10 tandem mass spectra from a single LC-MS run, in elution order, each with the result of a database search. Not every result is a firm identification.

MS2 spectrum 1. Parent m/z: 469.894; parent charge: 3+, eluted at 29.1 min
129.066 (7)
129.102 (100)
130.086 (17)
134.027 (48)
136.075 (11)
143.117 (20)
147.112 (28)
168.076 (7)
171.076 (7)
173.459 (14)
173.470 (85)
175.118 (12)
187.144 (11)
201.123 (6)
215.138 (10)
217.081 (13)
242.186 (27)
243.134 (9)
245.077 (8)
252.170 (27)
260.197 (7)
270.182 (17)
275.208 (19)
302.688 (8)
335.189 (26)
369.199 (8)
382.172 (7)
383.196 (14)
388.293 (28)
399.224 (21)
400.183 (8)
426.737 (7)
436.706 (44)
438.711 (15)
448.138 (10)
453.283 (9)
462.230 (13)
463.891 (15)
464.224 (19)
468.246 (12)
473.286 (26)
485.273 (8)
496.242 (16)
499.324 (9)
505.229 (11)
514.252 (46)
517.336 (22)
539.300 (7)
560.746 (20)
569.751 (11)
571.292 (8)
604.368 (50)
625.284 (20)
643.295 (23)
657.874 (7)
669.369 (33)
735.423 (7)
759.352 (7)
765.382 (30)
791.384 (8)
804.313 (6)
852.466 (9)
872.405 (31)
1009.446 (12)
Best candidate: (+27.99)-KLEDEC(+58.01)SELKK
Posterior probability: 85%
Next best: other 15%
Interpreted peaks: 147.112 (y1) | 275.208 (y2) | 388.293 (y3) | 517.336 (y4) | 604.368 (y5) | 302.688 (y5++) | 765.382 (y6) | 383.196 (y6++) | 1009.446 (y8) | 505.229 (y8++) | 569.751 (y9++) | 270.182 (b2) | 399.224 (b3) | 514.252 (b4) | 643.295 (b5) | 804.313 (b6) | 130.086 (y1-NH3) | 499.324 (y4-H2O) | 438.711 (y7-H2O++) | 560.746 (y9-H2O++) | 252.170 (b2-H2O) | 496.242 (b4-H2O) | 625.284 (b5-H2O) | 129.102 (a1) | 242.186 (a2) | 463.891 (p-H2O+++) | 464.224 (p-NH3+++) | 215.138 (int(LE-CO)) | 217.081 (int(SE)) | 243.134 (int(LE)) | 245.077 (int(ED))

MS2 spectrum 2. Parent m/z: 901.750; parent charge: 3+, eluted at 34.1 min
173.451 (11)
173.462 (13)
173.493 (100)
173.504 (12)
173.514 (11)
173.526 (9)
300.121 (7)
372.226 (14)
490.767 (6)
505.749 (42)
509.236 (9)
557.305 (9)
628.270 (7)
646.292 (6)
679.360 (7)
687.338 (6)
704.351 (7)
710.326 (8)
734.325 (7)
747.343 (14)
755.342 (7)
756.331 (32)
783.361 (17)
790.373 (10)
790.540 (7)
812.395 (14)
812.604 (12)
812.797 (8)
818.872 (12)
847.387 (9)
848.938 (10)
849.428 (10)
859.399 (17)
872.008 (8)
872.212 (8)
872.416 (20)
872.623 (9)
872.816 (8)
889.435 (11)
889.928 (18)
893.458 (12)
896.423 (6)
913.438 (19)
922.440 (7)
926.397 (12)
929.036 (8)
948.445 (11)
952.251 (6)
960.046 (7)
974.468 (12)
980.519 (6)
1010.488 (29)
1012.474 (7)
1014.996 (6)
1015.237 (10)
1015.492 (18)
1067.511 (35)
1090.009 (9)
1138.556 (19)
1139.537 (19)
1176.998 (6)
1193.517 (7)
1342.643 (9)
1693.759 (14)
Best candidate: GAP(+15.99)GDRGEP(+15.99)GPP(+15.99)GPAGFAGPP(+15.99)GADGQPGAK
Posterior probability: 35%
Next best: other 65%
Interpreted peaks: 372.226 (y4) | 557.305 (y6) | 913.438 (y10) | 1010.488 (y11) | 505.749 (y11++) | 1067.511 (y12) | 1138.556 (y13) | 1342.643 (y15) | 889.435 (y20++) | 974.468 (y22++) | 756.331 (b8) | 926.397 (b10) | 1193.517 (b13) | 783.361 (b17++) | 818.872 (b18++) | 1693.759 (b19) | 847.387 (b19++) | 896.423 (y10-NH3) | 300.121 (int(GEP(+15.99))) | 628.270 (int(P(+15.99)GDRGE))

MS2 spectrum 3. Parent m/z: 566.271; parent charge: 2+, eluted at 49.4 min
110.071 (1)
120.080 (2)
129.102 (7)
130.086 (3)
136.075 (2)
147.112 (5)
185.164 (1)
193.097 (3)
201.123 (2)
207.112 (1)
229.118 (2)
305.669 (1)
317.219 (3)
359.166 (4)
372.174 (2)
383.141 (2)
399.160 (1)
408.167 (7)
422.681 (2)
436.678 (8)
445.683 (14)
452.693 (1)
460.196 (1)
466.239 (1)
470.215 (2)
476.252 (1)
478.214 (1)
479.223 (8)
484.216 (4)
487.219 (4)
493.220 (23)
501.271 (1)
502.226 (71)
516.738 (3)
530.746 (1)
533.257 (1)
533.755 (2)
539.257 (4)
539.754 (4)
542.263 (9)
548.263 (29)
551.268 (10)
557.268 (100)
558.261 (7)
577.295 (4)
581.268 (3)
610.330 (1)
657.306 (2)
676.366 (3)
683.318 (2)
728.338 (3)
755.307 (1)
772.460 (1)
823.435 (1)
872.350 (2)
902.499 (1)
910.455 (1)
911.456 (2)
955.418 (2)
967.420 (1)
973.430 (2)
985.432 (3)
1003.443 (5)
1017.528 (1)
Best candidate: VLQSFSDGLK plus a calcium ion in place of two protons (+37.947 Da), site not determined
Posterior probability: 45%
Next best: other 55%
Interpreted peaks: 147.112 (y1) | 317.219 (y3) | 460.196 (y8++) | 516.738 (y9++) | 872.350 (b8) | 985.432 (b9) | 129.102 (y1-H2O) | 130.086 (y1-NH3) | 967.420 (b9-H2O) | 185.164 (a2) | 557.268 (p-H2O++) | 476.252 (int(LQSF)) | 120.080 (F immonium)

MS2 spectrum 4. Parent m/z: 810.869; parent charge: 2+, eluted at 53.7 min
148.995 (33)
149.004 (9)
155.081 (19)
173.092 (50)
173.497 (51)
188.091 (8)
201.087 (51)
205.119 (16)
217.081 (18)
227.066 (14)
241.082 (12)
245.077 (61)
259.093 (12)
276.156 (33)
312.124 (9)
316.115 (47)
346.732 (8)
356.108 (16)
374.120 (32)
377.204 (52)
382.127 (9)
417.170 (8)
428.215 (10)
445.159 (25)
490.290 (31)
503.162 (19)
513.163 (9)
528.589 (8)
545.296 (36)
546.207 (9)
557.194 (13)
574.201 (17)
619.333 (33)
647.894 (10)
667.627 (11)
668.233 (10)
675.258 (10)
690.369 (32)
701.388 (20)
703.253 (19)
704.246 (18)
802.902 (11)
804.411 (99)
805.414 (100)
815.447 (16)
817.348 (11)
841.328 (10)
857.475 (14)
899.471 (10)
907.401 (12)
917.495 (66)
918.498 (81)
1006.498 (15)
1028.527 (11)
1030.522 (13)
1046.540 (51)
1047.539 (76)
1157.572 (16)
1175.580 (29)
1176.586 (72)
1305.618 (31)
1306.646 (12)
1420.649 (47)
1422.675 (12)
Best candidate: no peptide assigned

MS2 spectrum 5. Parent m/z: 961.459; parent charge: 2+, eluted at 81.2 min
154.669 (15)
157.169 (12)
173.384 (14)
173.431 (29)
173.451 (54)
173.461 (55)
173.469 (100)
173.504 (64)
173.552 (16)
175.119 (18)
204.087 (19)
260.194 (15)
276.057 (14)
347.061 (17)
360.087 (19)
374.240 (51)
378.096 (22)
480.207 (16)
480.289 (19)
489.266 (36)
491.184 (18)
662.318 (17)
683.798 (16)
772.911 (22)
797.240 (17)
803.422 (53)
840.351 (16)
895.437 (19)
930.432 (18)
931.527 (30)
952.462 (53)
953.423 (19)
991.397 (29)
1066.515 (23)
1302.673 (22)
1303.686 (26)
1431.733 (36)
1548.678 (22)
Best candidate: C(+58.01)SELEEELKNVTN(+0.98)NLK
Posterior probability: 98%
Interpreted peaks: 260.194 (y2) | 374.240 (y3) | 489.266 (y4) | 803.422 (y7) | 931.527 (y8) | 1302.673 (y11) | 1431.733 (y12) | 772.911 (y13++) | 378.096 (b3) | 491.184 (b4) | 991.397 (b8) | 1548.678 (b13) | 360.087 (b3-H2O) | 952.462 (p-H2O++) | 1303.686 (y11 isotope)

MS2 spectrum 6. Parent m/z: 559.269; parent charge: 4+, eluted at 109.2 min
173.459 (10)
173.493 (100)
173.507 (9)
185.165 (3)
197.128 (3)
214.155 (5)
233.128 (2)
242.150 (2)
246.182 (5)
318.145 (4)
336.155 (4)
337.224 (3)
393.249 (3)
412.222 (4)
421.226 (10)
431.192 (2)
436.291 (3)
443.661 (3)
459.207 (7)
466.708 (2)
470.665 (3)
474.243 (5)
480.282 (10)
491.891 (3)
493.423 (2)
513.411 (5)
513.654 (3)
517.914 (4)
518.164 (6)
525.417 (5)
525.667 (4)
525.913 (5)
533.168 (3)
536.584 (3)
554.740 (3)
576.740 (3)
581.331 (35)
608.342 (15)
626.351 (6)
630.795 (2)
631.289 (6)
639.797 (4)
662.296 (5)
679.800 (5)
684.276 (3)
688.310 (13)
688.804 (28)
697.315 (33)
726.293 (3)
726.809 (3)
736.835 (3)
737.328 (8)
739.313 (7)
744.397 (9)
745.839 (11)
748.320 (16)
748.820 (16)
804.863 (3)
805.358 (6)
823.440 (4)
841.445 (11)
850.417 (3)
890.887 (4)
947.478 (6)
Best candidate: QILVGDIGDTVEDPYTSFVK + a calcium ion in place of two protons (+37.947 Da) (site open)
Posterior probability: 90%
Interpreted peaks: 246.182 (y2) | 393.249 (y3) | 197.128 (y3++) | 480.282 (y4) | 581.331 (y5) | 744.397 (y6) | 841.445 (y7) | 421.226 (y7++) | 662.296 (y11++) | 748.320 (y13++) | 804.863 (y14++) | 890.887 (y16++) | 242.150 (b2) | 626.351 (b6) | 823.440 (y7-H2O) | 412.222 (y7-H2O++) | 739.313 (y13-H2O++) | 337.224 (b3-H2O) | 436.291 (b4-H2O) | 608.342 (b6-H2O) | 214.155 (a2) | 318.145 (int(TSF-H2O)) | 336.155 (int(TSF)) | 748.820 (y13++ isotope) | 805.358 (y14++ isotope)

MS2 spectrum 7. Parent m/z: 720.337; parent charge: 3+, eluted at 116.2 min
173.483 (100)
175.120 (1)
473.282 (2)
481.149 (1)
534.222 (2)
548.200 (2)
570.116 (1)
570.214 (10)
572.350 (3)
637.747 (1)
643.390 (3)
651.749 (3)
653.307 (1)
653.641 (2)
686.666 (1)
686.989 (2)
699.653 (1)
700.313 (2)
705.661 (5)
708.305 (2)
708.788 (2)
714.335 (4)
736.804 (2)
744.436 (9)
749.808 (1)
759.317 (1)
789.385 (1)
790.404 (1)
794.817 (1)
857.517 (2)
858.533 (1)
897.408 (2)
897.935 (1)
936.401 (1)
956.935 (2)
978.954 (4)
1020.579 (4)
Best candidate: TTYESYLGADYITAVANLR with a calcium ion in place of two protons (+37.947 Da) (unlocalised)
Posterior probability: 90%
Interpreted peaks: 175.120 (y1) | 473.282 (y4) | 572.350 (y5) | 643.390 (y6) | 744.436 (y7) | 857.517 (y8) | 1020.579 (y9) | 789.385 (y14++) | 978.954 (y17++) | 714.335 (p-H2O+++)

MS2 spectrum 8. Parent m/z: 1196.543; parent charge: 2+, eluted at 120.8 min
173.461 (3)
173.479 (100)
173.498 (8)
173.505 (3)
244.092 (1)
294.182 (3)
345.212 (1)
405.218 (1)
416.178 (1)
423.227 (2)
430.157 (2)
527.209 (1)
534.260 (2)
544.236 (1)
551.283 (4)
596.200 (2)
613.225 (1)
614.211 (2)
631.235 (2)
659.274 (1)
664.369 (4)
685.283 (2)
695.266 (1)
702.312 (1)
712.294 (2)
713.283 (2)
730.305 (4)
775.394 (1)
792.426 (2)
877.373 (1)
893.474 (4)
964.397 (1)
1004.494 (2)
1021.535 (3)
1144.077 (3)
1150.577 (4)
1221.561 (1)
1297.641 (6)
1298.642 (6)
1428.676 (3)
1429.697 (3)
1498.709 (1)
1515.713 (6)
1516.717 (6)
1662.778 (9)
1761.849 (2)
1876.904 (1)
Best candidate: ADGAN(+0.98)SNVFSMFEQTQIQEFK
Posterior probability: 90%
Next best: ADGANSN(+0.98)VFSMFEQTQIQEFK 5%
Same sequence; the site is what is uncertain.
Interpreted peaks, taking the likeliest candidate: 294.182 (y2) | 423.227 (y3) | 551.283 (y4) | 664.369 (y5) | 792.426 (y6) | 893.474 (y7) | 1021.535 (y8) | 1150.577 (y9) | 1297.641 (y10) | 1428.676 (y11) | 1515.713 (y12) | 1662.778 (y13) | 1761.849 (y14) | 244.092 (b3) | 430.157 (b5) | 631.235 (b7) | 730.305 (b8) | 877.373 (b9) | 964.397 (b10) | 405.218 (y3-H2O) | 534.260 (y4-NH3) | 775.394 (y6-NH3) | 1004.494 (y8-NH3) | 1498.709 (y12-NH3) | 613.225 (b7-H2O) | 614.211 (b7-NH3) | 712.294 (b8-H2O) | 713.283 (b8-NH3) | 416.178 (int(N(+0.98)SNV)) | 1298.642 (y10 isotope) | 1516.717 (y12 isotope)

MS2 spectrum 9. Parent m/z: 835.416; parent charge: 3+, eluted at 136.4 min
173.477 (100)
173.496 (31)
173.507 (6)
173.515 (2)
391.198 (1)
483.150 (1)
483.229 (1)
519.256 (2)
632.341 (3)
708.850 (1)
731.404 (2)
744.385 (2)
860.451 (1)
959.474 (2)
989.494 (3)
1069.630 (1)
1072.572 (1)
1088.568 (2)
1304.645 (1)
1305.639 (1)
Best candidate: K(+58.01)LESDISQLQSEVEEVIQESR
Posterior probability: 35%
Next best: other 65%
Interpreted peaks: 391.198 (y3) | 519.256 (y4) | 632.341 (y5) | 731.404 (y6) | 860.451 (y7) | 989.494 (y8) | 1088.568 (y9) | 1304.645 (y11) | 744.385 (b6) | 959.474 (b8) | 1072.572 (b9) | 708.850 (b12++) | 1305.639 (y11 isotope)

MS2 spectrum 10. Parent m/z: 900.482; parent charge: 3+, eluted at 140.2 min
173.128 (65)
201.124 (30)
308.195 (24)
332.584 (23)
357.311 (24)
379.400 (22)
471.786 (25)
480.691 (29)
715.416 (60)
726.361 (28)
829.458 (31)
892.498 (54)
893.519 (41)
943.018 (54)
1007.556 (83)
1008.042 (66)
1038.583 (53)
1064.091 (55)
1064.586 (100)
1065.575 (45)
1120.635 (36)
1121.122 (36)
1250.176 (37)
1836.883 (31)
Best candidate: no confident match

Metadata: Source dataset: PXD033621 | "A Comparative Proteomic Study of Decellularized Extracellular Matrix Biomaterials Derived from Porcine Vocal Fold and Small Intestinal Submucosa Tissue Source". The sample under study is from Sus scrofa. Sample details: material: vocal fold; treatment: native (not decellularized). Enzymatic digestion was performed using trypsin. The instrument was Orbitrap Fusion.